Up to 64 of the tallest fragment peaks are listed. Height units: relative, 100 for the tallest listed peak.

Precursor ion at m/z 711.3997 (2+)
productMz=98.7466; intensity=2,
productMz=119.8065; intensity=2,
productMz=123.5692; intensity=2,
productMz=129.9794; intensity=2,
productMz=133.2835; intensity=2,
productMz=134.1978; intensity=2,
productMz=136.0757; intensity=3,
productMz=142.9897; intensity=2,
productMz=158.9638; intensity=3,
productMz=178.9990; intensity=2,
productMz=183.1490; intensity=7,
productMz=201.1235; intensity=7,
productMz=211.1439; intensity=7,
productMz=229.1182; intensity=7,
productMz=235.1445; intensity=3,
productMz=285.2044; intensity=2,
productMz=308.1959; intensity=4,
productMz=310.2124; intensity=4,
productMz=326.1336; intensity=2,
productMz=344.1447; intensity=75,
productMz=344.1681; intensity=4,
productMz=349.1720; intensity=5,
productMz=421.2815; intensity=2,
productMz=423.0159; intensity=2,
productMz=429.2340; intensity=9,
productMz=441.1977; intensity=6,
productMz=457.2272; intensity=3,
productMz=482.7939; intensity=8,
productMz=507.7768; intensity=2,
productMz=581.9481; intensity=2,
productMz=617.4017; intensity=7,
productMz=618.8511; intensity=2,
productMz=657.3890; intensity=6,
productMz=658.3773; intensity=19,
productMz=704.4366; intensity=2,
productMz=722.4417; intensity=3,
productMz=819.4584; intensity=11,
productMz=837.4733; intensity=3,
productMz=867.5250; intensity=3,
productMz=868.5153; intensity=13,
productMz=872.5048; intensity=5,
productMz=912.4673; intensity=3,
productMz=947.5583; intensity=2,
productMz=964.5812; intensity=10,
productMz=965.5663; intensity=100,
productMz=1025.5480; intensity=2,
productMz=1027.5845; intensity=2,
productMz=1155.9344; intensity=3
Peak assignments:
y3 +SN(deam)K	349.17
y6 +PLV	658.38
y8 +PL	868.52
y9 +P	965.57
b2 +ID	229.12
b3 +D	344.14
b4 +L	457.23
y9-H2O	947.56
b3-H2O	326.13
a2	201.12
a4	429.23
internal LP-CO	183.15
internal LP	211.14
internal LPP	308.20
internal PLV	310.21
internal LPPL	421.28
internal DDLP	441.20
internal PPLPLV	617.40
Shortlist:
1. IDDLPPLPLVSN(deam)K [90%]
PTMs: deamidation on N12
Calculated monoisotopic mass: 1420.7813 Da
Precursor error: +2.5 ppm
Matched intensity: 74%
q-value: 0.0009
Protein: Putative subtilase family protein (NCAV_0189, A0A2K5AP55)
Protein's organism: Candidatus Nitrosocaldus
Observed mass: 1420.785 Da

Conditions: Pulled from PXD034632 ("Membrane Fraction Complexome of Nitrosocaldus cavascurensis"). The sample was sourced from Candidatus Nitrosocaldus cavascurensis. Sample details: material: cell membrane fraction; medium: freshwater medium with 1 mM ammonium chloride and 1 mM pyruvate; setting: bioreactor batch culture at 68 °C, pH 7.0; extract: n-dodecyl-beta-D-maltoside solubilized membrane proteins, blue-native PAGE gel bands. Proteins were cut into peptides with trypsin. Acquired on Q Exactive HF. The software merged each recognised isotope cluster into one peak at charge 1.